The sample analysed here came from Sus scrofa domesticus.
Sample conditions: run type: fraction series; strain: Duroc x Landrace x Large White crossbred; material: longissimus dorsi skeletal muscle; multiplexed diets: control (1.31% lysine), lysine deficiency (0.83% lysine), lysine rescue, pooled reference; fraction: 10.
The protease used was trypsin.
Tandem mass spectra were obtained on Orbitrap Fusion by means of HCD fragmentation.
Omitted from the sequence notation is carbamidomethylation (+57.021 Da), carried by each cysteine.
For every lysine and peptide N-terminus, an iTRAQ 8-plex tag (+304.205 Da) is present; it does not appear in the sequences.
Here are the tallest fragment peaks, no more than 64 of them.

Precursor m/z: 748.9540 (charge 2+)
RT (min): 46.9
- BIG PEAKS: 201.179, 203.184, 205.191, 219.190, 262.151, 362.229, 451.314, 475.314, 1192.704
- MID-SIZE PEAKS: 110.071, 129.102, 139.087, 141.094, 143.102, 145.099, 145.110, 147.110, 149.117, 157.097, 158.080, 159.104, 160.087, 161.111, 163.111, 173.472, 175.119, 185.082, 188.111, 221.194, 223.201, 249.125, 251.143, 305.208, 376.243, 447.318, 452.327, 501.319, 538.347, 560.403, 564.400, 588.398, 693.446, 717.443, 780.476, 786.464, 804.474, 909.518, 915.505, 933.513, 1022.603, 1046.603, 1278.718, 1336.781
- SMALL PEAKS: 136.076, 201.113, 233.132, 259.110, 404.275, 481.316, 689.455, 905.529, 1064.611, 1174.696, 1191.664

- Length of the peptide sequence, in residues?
  8 residues.

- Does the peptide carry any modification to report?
  No, none.

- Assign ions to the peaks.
  362.23 [b1] | 447.32 [a2] | 451.31 [y1] | 475.31 [b2] | 560.40 [a3] | 564.40 [y2] | 588.40 [b3] | 693.45 [y3] | 717.44 [b4] | 780.48 [y4] | 786.46 [b5-H2O] | 804.47 [b5] | 909.52 [y5] | 915.51 [b6-H2O] | 933.51 [b6] | 1022.60 [y6] | 1046.60 [b7]

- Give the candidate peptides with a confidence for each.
  1) GLLESELK (prob. 99%)

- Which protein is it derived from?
  LIM and cysteine-rich domains protein 1 (LMCD1, Q5PXT2), residues 173 to 180.

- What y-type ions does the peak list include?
  y1, y2, y3, y4, y5 and y6.

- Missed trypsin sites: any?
  Zero.